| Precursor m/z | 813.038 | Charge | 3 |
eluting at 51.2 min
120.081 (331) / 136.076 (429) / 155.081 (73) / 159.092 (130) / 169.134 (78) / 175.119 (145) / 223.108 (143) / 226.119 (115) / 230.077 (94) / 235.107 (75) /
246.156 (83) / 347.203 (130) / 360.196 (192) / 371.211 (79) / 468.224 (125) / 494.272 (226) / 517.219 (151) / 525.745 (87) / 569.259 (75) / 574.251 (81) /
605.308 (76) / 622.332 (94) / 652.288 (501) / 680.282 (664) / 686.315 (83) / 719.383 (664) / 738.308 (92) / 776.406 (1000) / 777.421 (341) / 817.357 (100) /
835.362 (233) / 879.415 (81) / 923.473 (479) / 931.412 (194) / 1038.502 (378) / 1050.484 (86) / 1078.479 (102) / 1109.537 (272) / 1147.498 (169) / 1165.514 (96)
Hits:
#1 MRDNYPPGFSYADFGPQFTAR (99%)
Mods: none
Calculated mass: 2436.0957 Da
Explained intensity: 82%
Cleavages seen: 15 of 20
Precursor neutral mass: 2436.092 Da
Order taken from the database: M1-N4, P6-G8
Identified fragments: Imm-F (120.081), Imm-Y (136.076), internal PG (155.081), y1 (175.119), internal PQ (226.119), internal DN (230.077), internal FS (235.107), y2 (246.156), y3 (347.203), y6(2+) (360.196), y4 (494.272), b4 (517.219), b10-18(2+) (574.251), y5-17 (605.308), y5 (622.332), a5 (652.288), b5 (680.282), y6 (719.383), y7 (776.406), y16(2+) (879.415), y8 (923.473), b8 (931.412), y9 (1038.502), a9 (1050.484), b9 (1078.479), y10 (1109.537), b10-18 (1147.498), b10 (1165.514)

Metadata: Material from Homo sapiens was analysed. Precursors were fragmented using HCD.